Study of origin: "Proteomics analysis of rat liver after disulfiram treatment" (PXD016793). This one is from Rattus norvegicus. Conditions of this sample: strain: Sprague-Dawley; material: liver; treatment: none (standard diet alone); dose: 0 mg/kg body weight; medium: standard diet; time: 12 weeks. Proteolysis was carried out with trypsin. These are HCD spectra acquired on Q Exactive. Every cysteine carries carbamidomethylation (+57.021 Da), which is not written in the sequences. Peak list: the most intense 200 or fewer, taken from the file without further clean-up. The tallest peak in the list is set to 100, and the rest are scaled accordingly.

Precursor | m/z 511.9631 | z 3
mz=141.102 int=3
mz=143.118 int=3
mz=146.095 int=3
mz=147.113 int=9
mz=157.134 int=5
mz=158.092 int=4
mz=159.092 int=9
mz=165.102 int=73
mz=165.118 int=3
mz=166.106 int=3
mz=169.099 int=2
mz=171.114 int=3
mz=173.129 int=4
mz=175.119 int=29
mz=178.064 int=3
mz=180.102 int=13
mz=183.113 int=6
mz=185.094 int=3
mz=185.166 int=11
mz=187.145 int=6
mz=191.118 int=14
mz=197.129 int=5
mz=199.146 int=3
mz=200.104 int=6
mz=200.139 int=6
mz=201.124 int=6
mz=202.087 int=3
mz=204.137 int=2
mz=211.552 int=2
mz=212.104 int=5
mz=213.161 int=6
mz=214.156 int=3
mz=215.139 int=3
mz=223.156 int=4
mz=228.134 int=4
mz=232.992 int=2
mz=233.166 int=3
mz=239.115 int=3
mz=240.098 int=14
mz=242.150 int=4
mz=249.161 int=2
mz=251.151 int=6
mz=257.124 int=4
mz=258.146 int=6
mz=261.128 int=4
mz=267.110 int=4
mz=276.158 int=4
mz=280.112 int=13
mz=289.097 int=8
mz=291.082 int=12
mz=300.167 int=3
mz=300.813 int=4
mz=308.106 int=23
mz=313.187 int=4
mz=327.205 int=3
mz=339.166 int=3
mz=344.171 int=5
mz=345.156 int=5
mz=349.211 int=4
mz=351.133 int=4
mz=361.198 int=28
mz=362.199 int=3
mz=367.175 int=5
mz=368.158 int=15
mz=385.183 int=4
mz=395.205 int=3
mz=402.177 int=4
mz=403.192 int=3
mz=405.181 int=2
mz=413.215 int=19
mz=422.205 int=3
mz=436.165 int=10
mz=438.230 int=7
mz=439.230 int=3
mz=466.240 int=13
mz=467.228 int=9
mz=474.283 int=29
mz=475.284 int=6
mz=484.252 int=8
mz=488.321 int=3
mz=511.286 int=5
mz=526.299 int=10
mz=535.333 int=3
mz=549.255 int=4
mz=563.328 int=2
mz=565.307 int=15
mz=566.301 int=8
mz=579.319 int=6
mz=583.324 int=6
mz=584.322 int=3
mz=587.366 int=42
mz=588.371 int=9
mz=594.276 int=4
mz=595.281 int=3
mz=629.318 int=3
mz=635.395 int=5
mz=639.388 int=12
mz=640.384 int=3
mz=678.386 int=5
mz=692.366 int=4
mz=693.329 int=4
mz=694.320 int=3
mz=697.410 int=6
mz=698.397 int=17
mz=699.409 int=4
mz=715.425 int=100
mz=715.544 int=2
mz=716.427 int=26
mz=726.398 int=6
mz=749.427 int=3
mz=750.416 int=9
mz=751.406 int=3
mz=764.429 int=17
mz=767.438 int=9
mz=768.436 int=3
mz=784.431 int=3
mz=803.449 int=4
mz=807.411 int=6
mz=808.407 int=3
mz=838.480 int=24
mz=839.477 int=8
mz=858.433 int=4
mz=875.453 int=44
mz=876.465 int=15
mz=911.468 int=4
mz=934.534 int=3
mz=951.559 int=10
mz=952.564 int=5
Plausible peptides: {"QQQVVIAQLLHEK": 0.99}
Chemical formula: C68H116N20O20 | Precursor mass error: -0.0 ppm | Share of listed intensity explained: 24% | Bonds covered: 11 of 12 | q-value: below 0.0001 | Protein's organism: Rattus norvegicus | Measured neutral mass: 1532.867 Da
Annotated peaks:
147.113: y1
276.158: y2
413.215: y3
526.299: y4
639.388: y5
838.480: y7
951.559: y8
257.124: b2
385.183: b3
484.252: b4
583.324: b5
767.438: b7
258.146: y2-H2O
395.205: y3-H2O
934.534: y8-NH3
239.115: b2-H2O
240.098: b2-NH3
367.175: b3-H2O
368.158: b3-NH3
466.240: b4-H2O
467.228: b4-NH3
565.307: b5-H2O
566.301: b5-NH3
678.386: b6-H2O
749.427: b7-H2O
750.416: b7-NH3
313.187: internal-IAQ
327.205: internal-QVV
584.322: b5 13C
768.436: b7 13C
839.477: y7 13C
952.564: y8 13C
Probably co-isolated: FCQLLWR/2 at m/z 511.77, with y1 175.119, b2 308.106, y2 361.198, b3 436.165, y3 474.283, y4 587.366, y5 715.425, y6 875.453